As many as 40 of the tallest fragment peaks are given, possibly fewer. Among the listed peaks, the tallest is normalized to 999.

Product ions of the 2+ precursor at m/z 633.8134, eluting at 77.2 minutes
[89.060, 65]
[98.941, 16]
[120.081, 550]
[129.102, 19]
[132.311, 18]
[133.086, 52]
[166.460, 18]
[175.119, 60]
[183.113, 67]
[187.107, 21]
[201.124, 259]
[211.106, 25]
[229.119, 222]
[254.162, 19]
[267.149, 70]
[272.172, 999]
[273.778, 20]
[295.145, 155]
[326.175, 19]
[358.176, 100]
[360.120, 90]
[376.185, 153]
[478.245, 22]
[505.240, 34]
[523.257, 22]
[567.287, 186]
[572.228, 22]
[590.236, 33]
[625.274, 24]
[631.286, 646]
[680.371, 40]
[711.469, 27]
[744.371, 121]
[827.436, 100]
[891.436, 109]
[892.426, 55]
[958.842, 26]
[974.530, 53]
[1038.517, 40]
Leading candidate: EVFFIPM[Oxidation]DPR
Probability correct: 0.99
Formula: C59H87N13O16S | Theoretical neutral mass: 1265.6114 Da | Mass error: +0.6 ppm | Matched intensity: 87% | Protein match: Ubiquitin carboxyl-terminal hydrolase 11 (USP11, P51784) | Precursor neutral mass: 1265.612 Da | Residues the ladder does not order: E1-V2, P6-D8
Peak assignments: {"y2": 272.172, "y5": 631.286, "imm. F": 120.081, "a2": 201.124, "b2": 229.119, "y5-64": 567.287, "int FF": 295.145, "b3": 376.185, "y6": 744.371, "y7": 891.436, "y7-64": 827.436, "b3-18": 358.176, "int PM[Oxidation]D": 360.120, "int FF-28": 267.149, "y1": 175.119, "y8": 1038.517, "y6-64": 680.371, "b4-18": 505.240, "b2-18": 211.106, "b4": 523.257, "y2-18": 254.162}

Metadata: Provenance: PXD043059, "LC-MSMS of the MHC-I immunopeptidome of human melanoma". The sample originates from Homo sapiens. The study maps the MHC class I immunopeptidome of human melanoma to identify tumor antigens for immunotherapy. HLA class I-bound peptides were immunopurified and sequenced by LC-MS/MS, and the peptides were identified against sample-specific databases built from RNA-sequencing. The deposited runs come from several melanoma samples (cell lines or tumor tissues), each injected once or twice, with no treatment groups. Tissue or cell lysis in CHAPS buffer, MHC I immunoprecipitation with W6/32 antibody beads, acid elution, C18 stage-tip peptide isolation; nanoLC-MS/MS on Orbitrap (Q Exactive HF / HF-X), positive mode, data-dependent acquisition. Conditions of this sample: extract: MHC class I immunoprecipitated peptides. The peptides were analyzed without enzymatic digestion.